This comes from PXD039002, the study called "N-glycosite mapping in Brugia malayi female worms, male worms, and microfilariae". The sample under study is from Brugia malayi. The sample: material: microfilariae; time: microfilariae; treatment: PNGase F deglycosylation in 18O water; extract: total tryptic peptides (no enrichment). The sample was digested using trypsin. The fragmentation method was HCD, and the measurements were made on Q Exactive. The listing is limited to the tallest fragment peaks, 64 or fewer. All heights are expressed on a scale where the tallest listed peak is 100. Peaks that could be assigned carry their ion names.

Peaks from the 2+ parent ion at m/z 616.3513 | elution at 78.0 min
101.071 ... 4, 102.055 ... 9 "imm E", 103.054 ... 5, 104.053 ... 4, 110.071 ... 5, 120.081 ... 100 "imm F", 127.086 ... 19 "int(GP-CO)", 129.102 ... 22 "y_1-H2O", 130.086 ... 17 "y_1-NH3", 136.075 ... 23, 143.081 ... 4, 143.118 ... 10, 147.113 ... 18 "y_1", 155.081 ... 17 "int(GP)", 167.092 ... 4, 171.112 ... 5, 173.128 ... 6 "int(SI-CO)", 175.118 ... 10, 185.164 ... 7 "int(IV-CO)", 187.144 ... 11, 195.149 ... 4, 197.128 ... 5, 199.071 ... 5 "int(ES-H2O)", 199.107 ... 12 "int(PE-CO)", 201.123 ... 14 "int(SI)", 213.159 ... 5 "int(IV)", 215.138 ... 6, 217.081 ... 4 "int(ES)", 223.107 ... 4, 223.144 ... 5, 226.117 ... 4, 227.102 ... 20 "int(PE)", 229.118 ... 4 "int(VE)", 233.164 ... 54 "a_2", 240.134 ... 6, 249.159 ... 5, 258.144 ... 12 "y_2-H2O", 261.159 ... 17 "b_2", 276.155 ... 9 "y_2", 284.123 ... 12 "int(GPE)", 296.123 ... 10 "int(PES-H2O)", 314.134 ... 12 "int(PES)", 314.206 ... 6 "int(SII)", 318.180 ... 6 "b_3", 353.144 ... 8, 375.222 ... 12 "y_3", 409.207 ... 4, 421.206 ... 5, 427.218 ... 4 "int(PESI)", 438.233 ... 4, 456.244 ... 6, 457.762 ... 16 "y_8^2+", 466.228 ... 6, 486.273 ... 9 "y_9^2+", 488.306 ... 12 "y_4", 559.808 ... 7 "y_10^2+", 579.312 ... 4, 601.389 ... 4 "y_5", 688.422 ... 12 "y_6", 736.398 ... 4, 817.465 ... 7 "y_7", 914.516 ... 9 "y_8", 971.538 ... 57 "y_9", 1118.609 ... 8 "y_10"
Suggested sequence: IFGPESIIVEK
P(correct): 99%
Formula: C58H94N12O17
Measured neutral mass: 1230.688 Da